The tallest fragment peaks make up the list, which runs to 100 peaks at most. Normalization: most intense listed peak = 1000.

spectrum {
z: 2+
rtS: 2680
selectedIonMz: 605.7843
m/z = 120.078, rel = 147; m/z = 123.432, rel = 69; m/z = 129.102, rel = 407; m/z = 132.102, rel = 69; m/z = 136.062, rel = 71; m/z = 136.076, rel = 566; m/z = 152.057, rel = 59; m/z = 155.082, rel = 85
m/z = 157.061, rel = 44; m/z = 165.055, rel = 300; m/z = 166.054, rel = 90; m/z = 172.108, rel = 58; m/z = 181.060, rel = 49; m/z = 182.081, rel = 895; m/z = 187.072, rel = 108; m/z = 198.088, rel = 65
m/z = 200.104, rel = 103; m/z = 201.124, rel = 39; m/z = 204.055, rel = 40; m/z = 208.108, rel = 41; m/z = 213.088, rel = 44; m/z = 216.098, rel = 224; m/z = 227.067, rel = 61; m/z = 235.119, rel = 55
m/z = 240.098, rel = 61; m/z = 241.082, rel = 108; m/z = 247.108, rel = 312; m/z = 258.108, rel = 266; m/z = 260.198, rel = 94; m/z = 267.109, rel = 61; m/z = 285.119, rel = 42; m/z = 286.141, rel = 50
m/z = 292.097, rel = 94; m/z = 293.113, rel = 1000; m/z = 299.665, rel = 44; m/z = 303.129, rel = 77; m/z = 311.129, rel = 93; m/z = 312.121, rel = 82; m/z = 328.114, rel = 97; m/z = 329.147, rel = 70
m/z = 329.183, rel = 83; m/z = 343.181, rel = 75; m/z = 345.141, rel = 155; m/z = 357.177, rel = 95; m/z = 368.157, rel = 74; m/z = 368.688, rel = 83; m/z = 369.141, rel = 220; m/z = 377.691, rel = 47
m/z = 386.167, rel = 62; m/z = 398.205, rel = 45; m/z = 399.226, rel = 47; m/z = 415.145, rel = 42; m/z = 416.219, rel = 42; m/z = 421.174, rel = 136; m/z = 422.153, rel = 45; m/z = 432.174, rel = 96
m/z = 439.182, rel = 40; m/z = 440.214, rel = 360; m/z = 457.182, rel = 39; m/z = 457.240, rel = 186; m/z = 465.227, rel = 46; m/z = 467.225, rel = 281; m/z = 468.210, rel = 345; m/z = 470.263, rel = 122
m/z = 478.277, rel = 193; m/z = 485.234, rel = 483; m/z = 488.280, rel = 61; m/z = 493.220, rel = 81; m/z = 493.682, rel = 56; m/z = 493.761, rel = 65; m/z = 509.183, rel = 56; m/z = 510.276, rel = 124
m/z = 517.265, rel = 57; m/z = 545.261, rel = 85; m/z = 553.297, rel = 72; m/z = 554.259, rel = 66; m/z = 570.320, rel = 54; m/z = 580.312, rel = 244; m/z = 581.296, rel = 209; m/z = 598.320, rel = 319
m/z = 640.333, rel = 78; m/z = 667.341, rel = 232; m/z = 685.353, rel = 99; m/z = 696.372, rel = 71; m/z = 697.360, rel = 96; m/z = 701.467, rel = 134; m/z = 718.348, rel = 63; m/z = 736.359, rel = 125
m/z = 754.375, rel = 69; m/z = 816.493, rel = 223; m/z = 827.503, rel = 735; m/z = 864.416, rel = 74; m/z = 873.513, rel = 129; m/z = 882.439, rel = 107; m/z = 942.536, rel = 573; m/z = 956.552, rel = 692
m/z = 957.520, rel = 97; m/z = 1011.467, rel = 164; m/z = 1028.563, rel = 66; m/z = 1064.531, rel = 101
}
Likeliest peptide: QAEGVLSSQEY, probability 99%
Mods: none; Elemental formula: C51H79N13O21; Calculated monoisotopic mass: 1209.5513 Da; Explained intensity: 50%; Backbone bonds with an ion: 9 of 10; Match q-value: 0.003; Order not shown by the fragments: Q1-A2
Fragment ions: 136.08 = Y immonium; 172.11 = a_2; 182.08 = y_1; 187.07 = int(EG); 198.09 = int(SQ-H2O); 200.10 = b_2; 201.12 = int(LS); 216.10 = int(SQ); 240.10 = int(QE-H2O); 258.11 = int(QE); 285.12 = int(SSQ-H2O); 286.14 = int(EGV); 293.11 = y_2-H2O; 303.13 = int(SSQ); 311.13 = y_2; 312.12 = b_3-NH3; 329.15 = b_3; 345.14 = int(SQE); 357.18 = int(AEGV); 368.16 = b_4-H2O; 369.14 = b_4-NH3; 386.17 = b_4; 399.23 = int(EGVL); 421.17 = y_3-H2O; 422.15 = y_3-NH3; 432.17 = int(SSQE); 439.18 = y_3; 457.24 = a_5; 467.23 = b_5-H2O; 468.21 = b_5-NH3; 485.23 = b_5; 509.18 = y_4-NH3; 580.31 = b_6-H2O; 581.30 = b_6-NH3; 598.32 = b_6; 667.34 = b_7-H2O; 685.35 = b_7; 754.38 = b_8-H2O; 864.42 = y_8-H2O; 882.44 = b_9-H2O; 1011.47 = y_9

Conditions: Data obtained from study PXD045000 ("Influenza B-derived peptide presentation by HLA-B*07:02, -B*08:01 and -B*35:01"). organism=Homo sapiens. Sample details: strain: C1R.B*35:01; material: B-lymphoblastoid cells; genotype: transfected with HLA-B*35:01; treatment: uninfected; extract: HLA class I peptides immunopurified with W6/32 antibody; fraction: pool 3. Digestion protocol: none (no protease). The experiment used Q Exactive as its mass spectrometer.